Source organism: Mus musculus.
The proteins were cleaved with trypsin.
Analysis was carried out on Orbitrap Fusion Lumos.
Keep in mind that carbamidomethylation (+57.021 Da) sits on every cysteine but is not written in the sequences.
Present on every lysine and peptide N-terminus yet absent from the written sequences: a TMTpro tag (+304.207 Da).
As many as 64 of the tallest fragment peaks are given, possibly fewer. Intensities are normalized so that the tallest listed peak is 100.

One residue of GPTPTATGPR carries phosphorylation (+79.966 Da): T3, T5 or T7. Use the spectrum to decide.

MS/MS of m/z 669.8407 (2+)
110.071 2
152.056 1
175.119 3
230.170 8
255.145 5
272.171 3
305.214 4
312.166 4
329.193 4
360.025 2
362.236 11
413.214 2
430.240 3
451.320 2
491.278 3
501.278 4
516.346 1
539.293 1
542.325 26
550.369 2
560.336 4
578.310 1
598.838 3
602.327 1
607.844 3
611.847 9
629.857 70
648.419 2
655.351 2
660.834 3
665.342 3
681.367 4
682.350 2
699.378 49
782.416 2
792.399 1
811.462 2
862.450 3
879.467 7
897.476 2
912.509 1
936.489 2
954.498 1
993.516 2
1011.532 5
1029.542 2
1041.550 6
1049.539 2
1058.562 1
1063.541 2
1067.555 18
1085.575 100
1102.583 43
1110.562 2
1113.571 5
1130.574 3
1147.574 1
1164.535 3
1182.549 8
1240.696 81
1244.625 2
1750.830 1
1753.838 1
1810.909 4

The modification is located at T3, i.e. GPT(ph)PTATGPR. The signal assigned to y6 at 602.327 and y7 at 699.378 is compatible with T3 and not with T5. Looking at y4 at 430.240, y5 at 501.278 and y7 at 699.378, the match is with T3, not with T7.

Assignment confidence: confident, 99%
Assigned peaks:
699.38  y7
542.33  b3-H3PO4
362.24  b1
879.47  y9-H3PO4
255.15  y2-NH3
305.21  cleaved tag
681.37  y7-H2O
329.19  y3
312.17  y3-NH3
501.28  y5
430.24  y4
175.12  y1
660.83  parent-H2O++
272.17  y2
413.21  y4-NH3
682.35  y7-NH3
811.46  b6-H3PO4
782.42  y8-H3PO4
912.51  b7-H3PO4
602.33  y6